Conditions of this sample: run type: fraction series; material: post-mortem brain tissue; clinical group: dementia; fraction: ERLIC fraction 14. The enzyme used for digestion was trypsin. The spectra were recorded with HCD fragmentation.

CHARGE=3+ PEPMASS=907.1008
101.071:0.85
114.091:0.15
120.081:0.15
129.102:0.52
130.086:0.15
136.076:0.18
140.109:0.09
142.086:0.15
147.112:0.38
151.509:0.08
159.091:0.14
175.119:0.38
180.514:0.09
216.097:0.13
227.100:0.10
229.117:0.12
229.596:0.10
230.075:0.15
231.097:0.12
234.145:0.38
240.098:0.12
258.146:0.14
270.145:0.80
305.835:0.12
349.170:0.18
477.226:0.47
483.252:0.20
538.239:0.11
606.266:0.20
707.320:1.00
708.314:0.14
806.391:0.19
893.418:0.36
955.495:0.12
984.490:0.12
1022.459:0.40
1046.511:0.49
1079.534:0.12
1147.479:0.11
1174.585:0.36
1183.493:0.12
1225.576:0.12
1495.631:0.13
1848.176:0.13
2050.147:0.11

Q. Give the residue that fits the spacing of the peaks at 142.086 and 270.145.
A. The residue matching the gap of 128.059 is glutamine (Q), residue mass 128.059.

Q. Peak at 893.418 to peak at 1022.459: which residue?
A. The peaks are 129.041 apart, matching glutamate (E) with residue mass 129.043.

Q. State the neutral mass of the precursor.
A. By the relation M = (m/z − 1.00728) × 3, M is 2718.281 Da.

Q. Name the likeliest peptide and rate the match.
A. (ac)-VQWKVDNALQSGNSQESVTEQDSK, probability 99%

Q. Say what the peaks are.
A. y(6) (707.320) | Imm-Q (101.071) | b(2) (270.145) | y(1)-H2O (129.102) | y(4) (477.226) | y(9) (1022.459) | y(1) (147.112) | y(2) (234.145) | y(8) (893.418) | y(5) (606.266) | b(8)-H2O^2 (483.252) | y(7) (806.391) | y(3) (349.170) | b(1) (142.086) | a(1) (114.091) | y(1)-NH3 (130.086) | internal DN (230.075) | Imm-W (159.091) | internal QS (216.097) | y(14) (1495.631) | internal TE (231.097) | b(9)-NH3 (1079.534) | y(22)^2 (1225.576)

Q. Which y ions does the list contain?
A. y1, y2, y3, y4, y5, y6, y7, y8, y9, y14 and y22.

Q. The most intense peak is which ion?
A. The peak at m/z 707.320 is assigned to y(6), which represents the last 6 residues (TEQDSK), charge 1+.